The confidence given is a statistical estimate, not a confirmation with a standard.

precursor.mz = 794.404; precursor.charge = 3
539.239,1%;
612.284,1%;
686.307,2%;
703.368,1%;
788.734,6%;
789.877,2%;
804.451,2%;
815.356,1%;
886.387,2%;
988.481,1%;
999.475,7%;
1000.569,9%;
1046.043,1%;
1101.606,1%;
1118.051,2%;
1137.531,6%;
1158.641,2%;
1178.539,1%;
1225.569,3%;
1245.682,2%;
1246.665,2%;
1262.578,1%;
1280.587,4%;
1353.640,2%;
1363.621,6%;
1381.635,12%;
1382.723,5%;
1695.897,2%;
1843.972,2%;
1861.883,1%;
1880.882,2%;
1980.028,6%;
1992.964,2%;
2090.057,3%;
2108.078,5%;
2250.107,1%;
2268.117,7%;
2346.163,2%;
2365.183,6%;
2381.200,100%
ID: LC(cam)QHFEALHSGTPVTNSLLEK (0.99)
Chemical formula: C104H165N29O33S
Explained intensity: 89%
Bond coverage: 15 of 20
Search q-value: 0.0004
Protein match: Sperm acrosome-associated protein 9 (Spaca9, Q7TPM5)
Protein's organism: Mus musculus
Stretches of unproven order: P13-V14, T15-L18, L19-E20
Interpreted peaks: 539.239: b4, 612.284: b10 2+, 686.307: b5, 703.368: y19 3+, 788.734: precursor-NH3 3+, 804.451: y7, 815.356: b6, 886.387: b7, 988.481: b18-NH3 2+, 999.475: b8, 1000.569: y9, 1046.043: y19-NH3 2+, 1101.606: y10, 1118.051: b20 2+, 1158.641: y11, 1245.682: y12, 1262.578: b11-H2O, 1280.587: b11, 1353.640: a12, 1363.621: b12-H2O, 1381.635: b12, 1382.723: y13, 1695.897: y16, 1861.883: b17-H2O, 1980.028: y18, 1992.964: b18, 2090.057: y19-H2O, 2108.078: y19, 2250.107: y20-H2O, 2268.117: y20, 2381.200: precursor

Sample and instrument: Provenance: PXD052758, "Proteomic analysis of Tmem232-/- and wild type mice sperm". The sample originates from Mus musculus. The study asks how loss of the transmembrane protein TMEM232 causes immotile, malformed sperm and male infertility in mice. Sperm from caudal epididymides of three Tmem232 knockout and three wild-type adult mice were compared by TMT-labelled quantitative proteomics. The sample: material: sperm from caudal epididymis; time: 8 weeks old; multiplexed genotypes: Tmem232 knockout and wild type. Protease: trypsin. The data come from timsTOF Pro. Multiply charged fragments may be listed at their singly charged m/z, since the data were charge-deconvoluted.